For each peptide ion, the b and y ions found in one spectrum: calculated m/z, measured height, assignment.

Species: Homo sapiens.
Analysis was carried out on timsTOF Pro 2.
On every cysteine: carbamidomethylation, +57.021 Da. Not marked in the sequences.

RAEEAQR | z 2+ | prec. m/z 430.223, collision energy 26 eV
357.19 35 b(3)
374.21 100 y(3)
486.23 69 b(4)
503.26 59 y(4)
557.27 54 b(5)
632.30 65 y(5)
685.33 65 b(6)
703.34 35 y(6)

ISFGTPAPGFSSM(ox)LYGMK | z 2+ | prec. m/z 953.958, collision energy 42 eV
335.17 61 y(3)
498.24 41 y(4)
506.26 23 b(5)
674.35 100 b(7)
845.39 16 y(7)
932.42 62 y(8)
1233.56 59 y(11)

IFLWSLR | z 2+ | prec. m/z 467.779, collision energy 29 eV
261.16 33 b(2)
374.24 24 b(3)
375.24 60 y(3)
561.31 85 y(4)
674.40 100 y(5)
821.47 50 y(6)

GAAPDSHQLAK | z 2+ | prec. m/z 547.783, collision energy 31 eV
218.15 84 y(2)
459.29 43 y(4)
499.21 80 b(6)
596.35 41 y(5)
636.27 82 b(7)
683.38 41 y(6)
798.41 43 y(7)
877.42 20 b(9)
895.46 100 y(8)
948.45 20 b(10)
966.50 93 y(9)

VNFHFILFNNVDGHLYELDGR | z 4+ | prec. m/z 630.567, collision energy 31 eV
214.12 4 b(2)
232.14 33 y(2)
323.16 15 b(5)^2+
347.17 12 y(3)
361.19 7 b(3)
379.70 8 b(6)^2+
433.22 9 y(7)^2+
436.24 5 b(7)^2+
460.25 28 y(4)
498.25 39 b(4)
501.75 22 y(8)^2+
530.26 20 y(9)^2+
566.80 8 b(9)^2+
587.78 62 y(10)^2+
589.29 48 y(5)
623.82 6 b(10)^2+
637.31 35 y(11)^2+
645.31 69 b(5)
673.36 6 b(11)^2+
694.33 44 y(12)^2+
751.36 41 y(13)^2+
752.36 87 y(6)
758.40 100 b(6)
759.38 9 b(13)^2+
824.89 30 y(14)^2+
827.91 4 b(14)^2+
865.44 40 y(7)
871.48 47 b(7)
881.43 8 y(15)^2+
884.45 2 b(15)^2+
937.97 4 y(16)^2+
1002.50 5 y(8)
1011.51 3 y(17)^2+
1018.55 8 b(8)
1059.52 13 y(9)
1080.04 4 y(18)^2+
1132.59 6 b(9)
1174.55 14 y(10)
1246.64 6 b(10)
1273.62 6 y(11)
1387.66 6 y(12)